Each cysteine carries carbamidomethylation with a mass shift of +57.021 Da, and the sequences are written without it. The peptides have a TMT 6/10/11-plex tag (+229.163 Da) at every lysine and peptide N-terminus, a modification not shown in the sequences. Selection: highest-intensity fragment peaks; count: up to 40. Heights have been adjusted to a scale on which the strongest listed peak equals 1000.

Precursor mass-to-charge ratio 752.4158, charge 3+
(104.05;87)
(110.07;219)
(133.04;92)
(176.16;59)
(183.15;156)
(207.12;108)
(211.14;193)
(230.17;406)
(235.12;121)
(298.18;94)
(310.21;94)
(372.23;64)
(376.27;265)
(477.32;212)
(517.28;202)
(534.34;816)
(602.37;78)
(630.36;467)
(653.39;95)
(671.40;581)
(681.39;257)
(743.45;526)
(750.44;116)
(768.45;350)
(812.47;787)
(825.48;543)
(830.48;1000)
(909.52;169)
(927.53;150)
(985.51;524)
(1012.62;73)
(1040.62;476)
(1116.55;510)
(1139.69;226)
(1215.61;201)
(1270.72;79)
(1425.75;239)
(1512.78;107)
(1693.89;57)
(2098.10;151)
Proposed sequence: GETLLSPLVMCGPHGTK
Confidence in the match: 0.99
Alternative assignments: none close
Modifications: only the fixed ones
Elemental formula: C93[13C]8H169N23[15N]2O28S2
Calculated monoisotopic mass: 2254.2219 Da
Bonds covered: 14 of 16
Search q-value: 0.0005
Source protein: Tight junction protein ZO-1 (NEMVEDRAFT_v1g242549, A7S398)
Measured neutral mass: 2254.226 Da
Matched peaks: 104.05: immonium M | 110.07: immonium H | 133.04: immonium C(cam) | 183.15: PL-CO internal | 207.12: PH-CO internal | 211.14: PL internal | 230.17: tag ion | 235.12: PH internal | 298.18: LSP internal | 310.21: PLV internal | 376.27: y1 | 477.32: y2 | 517.28: b3 | 534.34: y3 | 602.37: a4 | 630.36: b4 | 653.39: y4-H2O | 671.40: y4 | 743.45: b5 | 750.44: y5-H2O | 768.45: y5 | 812.47: b6-H2O | 825.48: y6 | 830.48: b6 | 909.52: b7-H2O | 927.53: b7 | 985.51: y7 | 1012.62: a8 | 1040.62: b8 | 1116.55: y8 | 1139.69: b9 | 1215.61: y9 | 1270.72: b10 | 1425.75: y11 | 1512.78: y12

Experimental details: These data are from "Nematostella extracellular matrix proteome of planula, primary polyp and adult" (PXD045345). The sample comes from Nematostella vectensis. The sample: material: decellularized mesoglea (extracellular matrix). Cleavage enzyme: trypsin. Which instrument? Q Exactive.